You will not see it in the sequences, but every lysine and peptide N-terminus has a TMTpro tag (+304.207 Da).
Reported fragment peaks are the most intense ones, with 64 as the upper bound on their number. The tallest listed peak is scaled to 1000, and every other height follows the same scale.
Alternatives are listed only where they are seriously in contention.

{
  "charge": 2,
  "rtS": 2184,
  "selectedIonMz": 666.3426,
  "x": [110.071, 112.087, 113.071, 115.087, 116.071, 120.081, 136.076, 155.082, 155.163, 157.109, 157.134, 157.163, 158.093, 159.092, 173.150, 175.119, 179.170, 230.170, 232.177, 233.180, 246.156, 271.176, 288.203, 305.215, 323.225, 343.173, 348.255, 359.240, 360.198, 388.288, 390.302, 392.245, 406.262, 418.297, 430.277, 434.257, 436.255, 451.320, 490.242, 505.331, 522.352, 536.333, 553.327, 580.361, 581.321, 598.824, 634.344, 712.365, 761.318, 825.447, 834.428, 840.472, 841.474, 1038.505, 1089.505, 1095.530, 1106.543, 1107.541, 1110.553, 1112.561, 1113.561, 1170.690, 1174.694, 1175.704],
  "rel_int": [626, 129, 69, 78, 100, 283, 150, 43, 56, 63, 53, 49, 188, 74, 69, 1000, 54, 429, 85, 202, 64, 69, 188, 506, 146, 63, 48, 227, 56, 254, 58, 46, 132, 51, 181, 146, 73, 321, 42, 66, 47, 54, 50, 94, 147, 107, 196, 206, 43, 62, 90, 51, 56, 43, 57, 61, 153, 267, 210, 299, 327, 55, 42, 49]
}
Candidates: {"EFMLM(ox)NAR": "very strong, 99%"}
Mods: oxidation on M5 | Monoisotopic mass: 1330.6698 Da | Precursor error: +0.6 ppm | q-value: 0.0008 | Protein match: Plasminogen receptor (KT) (PLGRKT, Q9HBL7) | Position in protein: 18-25 | Organism: Homo sapiens | Neutral mass: 1330.671 Da | Residues the ladder does not order: none
Peak assignments: [(112.09, "immonium R-NH3"), (120.08, "immonium F"), (157.11, "y1-H2O"), (158.09, "y1-NH3"), (175.12, "y1"), (246.16, "y2"), (305.22, "whole tag"), (343.17, "y3-NH3"), (360.20, "y3"), (406.26, "a1"), (434.26, "b1"), (553.33, "a2"), (581.32, "b2"), (634.34, "parent-CH4SO++"), (712.37, "b3"), (825.45, "b4"), (834.43, "y7-CH4SO")]

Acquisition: Sample from Homo sapiens. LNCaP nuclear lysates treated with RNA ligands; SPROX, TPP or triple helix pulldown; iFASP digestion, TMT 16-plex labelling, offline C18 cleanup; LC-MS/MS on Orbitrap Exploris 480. Digestion was done with trypsin. The mass spectrometer used was Orbitrap Exploris 480, with HCD as the fragmentation method.